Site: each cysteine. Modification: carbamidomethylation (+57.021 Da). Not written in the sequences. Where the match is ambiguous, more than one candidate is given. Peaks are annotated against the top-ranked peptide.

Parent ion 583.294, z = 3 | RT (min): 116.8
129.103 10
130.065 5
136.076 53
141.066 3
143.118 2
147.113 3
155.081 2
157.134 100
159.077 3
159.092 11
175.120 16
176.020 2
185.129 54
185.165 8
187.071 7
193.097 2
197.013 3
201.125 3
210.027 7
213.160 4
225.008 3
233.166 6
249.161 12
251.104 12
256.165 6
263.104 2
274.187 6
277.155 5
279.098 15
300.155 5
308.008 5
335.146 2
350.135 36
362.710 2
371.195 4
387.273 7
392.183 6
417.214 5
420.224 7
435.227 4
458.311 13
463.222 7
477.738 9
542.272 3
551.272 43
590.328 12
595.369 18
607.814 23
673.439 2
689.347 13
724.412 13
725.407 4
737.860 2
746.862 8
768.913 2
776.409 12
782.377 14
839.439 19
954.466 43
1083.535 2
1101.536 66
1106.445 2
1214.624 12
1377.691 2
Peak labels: y1 +R 175.120, y2 +V 274.187, y3 +L 387.273, y4 +A 458.311, y5 +H 595.369, y6 +E 724.412, y6^2 362.710, y7 +D 839.439, y7^2 420.224, y8 +D 954.466, y8^2 477.738, y9 +F 1101.536, y9^2 551.272, y10 +L 1214.624, y10^2 607.814, y11 +Y 1377.691, y11^2 689.347, y12^2 +D 746.862, y13^2 +A 782.377, b2 +AL 185.129, b3 +A 256.165, b4 +D 371.195, y9-H2O 1083.535, y9-H2O^2 542.272, a2 157.134, internal AD-CO 159.077, internal LV-CO 185.165, internal AD 187.071, internal LV 213.160, internal YL-CO 249.161, internal DY-CO 251.104, internal FD 263.104, internal YL 277.155, internal DY 279.098, internal LAD 300.155, internal ADY 350.135, internal DYL 392.183, internal LADY 463.222, imm Y 136.076
Ranking:
1. ALADYLFDDEHALVR (99%)
Mods: none
Formula: C79H118N20O25
Calculated monoisotopic mass: 1746.8577 Da
Matched intensity: 86%
Observed mass: 1746.860 Da
Residues the ladder does not order: A1-L2

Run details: Enzyme used for proteolysis: trypsin. MS used: Q Exactive.